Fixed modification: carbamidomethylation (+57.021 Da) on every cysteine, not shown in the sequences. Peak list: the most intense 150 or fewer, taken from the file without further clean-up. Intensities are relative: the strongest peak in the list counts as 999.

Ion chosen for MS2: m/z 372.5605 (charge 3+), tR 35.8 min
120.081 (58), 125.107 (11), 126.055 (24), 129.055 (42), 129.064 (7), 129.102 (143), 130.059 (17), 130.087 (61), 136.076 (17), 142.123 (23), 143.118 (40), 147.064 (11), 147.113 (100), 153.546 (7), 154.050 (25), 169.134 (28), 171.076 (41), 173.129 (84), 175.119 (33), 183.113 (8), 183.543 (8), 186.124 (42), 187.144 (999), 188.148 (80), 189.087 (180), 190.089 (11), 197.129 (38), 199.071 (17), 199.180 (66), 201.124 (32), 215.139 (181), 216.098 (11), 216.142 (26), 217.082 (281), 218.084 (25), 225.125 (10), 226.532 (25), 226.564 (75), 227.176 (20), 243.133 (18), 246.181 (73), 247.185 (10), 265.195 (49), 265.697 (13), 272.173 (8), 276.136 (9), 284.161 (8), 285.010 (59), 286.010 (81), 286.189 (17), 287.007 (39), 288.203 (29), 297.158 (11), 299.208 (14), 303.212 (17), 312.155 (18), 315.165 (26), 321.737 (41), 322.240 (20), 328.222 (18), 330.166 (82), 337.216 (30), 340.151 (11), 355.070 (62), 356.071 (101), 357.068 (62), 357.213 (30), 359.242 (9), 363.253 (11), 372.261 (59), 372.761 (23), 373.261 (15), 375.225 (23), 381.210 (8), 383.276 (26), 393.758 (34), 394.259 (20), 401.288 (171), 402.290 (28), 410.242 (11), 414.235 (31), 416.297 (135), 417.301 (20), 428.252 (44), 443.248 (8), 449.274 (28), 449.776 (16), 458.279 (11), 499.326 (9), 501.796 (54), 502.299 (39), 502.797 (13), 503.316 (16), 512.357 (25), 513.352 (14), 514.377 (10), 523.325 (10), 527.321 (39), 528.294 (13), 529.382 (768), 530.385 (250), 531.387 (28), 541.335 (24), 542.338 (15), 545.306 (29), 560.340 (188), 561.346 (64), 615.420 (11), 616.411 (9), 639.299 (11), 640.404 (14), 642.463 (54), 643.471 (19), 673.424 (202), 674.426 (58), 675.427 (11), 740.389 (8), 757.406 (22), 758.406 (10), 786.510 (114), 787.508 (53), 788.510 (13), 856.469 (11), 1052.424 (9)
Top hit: LSELLGKEVK
Posterior probability: 99%
Mods: none | Calculated mass: 1114.6598 Da | Mass error: -0.1 ppm | Share of listed intensity explained: 26% | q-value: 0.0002 | Organism: Fervidobacterium changbaicum | Neutral mass: 1114.660 Da | Stretches of unproven order: none
Ion assignments: 673.424 -> y6, 560.340 -> y5, 129.102 -> y1-H2O, 786.510 -> y7, 147.113 -> y1, 173.129 -> a2, 330.166 -> b3, 246.181 -> y2, 561.346 -> y5 13C, 130.087 -> y1-NH3, 674.426 -> y6 13C, 501.796 -> y9++, 787.508 -> y7 13C, 428.252 -> internal-LGKE, 502.299 -> y9++ 13C, 393.758 -> y7++, 201.124 -> b2, 414.235 -> internal-GKEV, 357.213 -> y3-H2O, 337.216 -> y6++, 449.274 -> y8-H2O++, 315.165 -> internal-GKE, 375.225 -> y3, 394.259 -> y7++ 13C, 312.155 -> b3-H2O, 503.316 -> y4, 449.776 -> y8-H2O++ 13C, 299.208 -> internal-LGK, 502.797 -> y9++ 13C2, 788.510 -> y7 13C2, 675.427 -> y6 13C2, 458.279 -> y8++, 297.158 -> internal-GKE-H2O, 247.185 -> y2 13C, 443.248 -> b4, 183.113 -> b2-H2O

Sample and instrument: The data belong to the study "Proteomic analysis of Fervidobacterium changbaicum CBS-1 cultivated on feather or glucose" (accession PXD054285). Sample: Fervidobacterium changbaicum. Sample conditions: strain: CBS-1; genome: CP026721. The proteins underwent trypsin digestion. Acquisition instrument: Orbitrap Exploris 480.